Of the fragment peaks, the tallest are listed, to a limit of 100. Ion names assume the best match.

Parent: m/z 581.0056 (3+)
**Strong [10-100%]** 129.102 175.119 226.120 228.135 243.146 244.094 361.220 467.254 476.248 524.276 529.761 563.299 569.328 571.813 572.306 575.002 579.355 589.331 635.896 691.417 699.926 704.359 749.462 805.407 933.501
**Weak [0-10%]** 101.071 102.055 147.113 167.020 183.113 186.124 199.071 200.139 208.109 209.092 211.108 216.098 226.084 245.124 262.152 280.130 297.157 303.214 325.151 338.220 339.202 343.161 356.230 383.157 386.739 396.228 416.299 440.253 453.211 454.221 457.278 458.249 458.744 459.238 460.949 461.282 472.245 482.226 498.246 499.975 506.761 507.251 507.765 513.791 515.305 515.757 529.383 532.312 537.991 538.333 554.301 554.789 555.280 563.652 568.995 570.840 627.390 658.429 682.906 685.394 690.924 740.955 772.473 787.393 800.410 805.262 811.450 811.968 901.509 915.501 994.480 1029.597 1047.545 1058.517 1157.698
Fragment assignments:
ion	m/z
y1	175.119
y2	303.214
y3	416.299
y4	529.383
y5	658.429
y6	772.473
y6++	386.739
y7	901.509
y8	1029.597
y8++	515.305
y9	1157.698
y9++	579.355
y10++	635.896
y11++	699.926
y12++	749.462
y12+++	499.975
y13+++	537.991
b2	244.094
b3	343.161
y3-NH3++	200.139
y9-NH3++	570.840
y10-NH3++	627.390
y11-H2O++	690.924
y11-NH3++	691.417
y12-NH3++	740.955
b2-H2O	226.084
b3-H2O	325.151
b4-H2O	453.211
a1	102.055
a2	216.098
p-H2O+++	575.002
imm Q	101.071
Best hit: ENVQIKKENEILKR
Probability correct: 0.99
Mods: none; Elemental formula: C75H133N23O24; Intensity explained: 30%; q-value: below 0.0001; Taxon: Methanococcus maripaludis; Stretches of unproven order: none
Another precursor seems to contribute: LNKTDIDVSR, charge 2, m/z 580.82; its peaks: b2 228.135, y2 262.152, b3 356.230, y3 361.220, b4 457.278, y4 476.248, b5 572.306, y5 589.331, y6 704.359, y7 805.407, y8 933.501, y9 1047.545

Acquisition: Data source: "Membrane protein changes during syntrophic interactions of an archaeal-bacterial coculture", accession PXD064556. Organisms in this study: Nitratidesulfovibrio vulgaris str. Hildenborough and Methanococcus maripaludis S2. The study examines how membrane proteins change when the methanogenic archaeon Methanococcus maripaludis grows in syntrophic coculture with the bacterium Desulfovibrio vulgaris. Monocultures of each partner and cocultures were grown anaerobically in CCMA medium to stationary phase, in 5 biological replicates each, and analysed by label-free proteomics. Sample conditions: treatment: monoculture; material: whole cells; medium: CCMA medium, anaerobic, 37 °C; time: stationary phase. Cleaved with trypsin. Fragmentation was carried out by HCD, with Orbitrap Exploris 480 as the instrument.